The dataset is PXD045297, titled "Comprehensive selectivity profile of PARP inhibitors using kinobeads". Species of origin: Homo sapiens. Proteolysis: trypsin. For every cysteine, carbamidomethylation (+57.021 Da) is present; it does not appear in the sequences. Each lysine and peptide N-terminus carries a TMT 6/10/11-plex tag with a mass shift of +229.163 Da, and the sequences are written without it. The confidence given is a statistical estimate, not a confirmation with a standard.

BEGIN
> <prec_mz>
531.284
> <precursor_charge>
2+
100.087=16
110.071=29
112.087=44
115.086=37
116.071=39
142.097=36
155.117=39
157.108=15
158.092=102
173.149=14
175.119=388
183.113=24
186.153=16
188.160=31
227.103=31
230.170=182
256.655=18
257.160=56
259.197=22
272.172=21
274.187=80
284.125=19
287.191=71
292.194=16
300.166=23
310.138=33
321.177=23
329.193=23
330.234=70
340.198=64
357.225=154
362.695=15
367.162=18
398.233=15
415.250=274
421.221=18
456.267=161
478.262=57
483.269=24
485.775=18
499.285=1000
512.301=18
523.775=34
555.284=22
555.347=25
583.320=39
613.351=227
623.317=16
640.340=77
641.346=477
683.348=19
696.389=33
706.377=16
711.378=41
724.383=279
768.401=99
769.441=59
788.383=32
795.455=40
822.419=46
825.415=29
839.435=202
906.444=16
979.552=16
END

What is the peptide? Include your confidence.
GAGPEM[+15.9949]VR
Chance of being right: 99%

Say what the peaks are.
* 112.087 = Imm-R-NH3
* 157.108 = y1-H2O
* 158.092 = y1-NH3
* 175.119 = y1
* 230.170 = whole tag
* 257.160 = y2-NH3
* 259.197 = a1
* 274.187 = y2
* 284.125 = GPE internal
* 287.191 = b1
* 330.234 = a2
* 357.225 = y3-CH4SO
* 415.250 = b3
* 421.221 = y3
* 499.285 = prec-CH4SO^2+
* 512.301 = b4
* 583.320 = y5-CH4SO
* 613.351 = a5
* 640.340 = y6-CH4SO
* 641.346 = b5
* 711.378 = y7-CH4SO
* 724.383 = b6-CH4SO
* 788.383 = b6

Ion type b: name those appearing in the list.
b1, b3, b4, b5 and b6.

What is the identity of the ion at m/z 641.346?
Assignment for m/z 641.346: b5, i.e. the first 5 residues (GAGPE), charge 1+.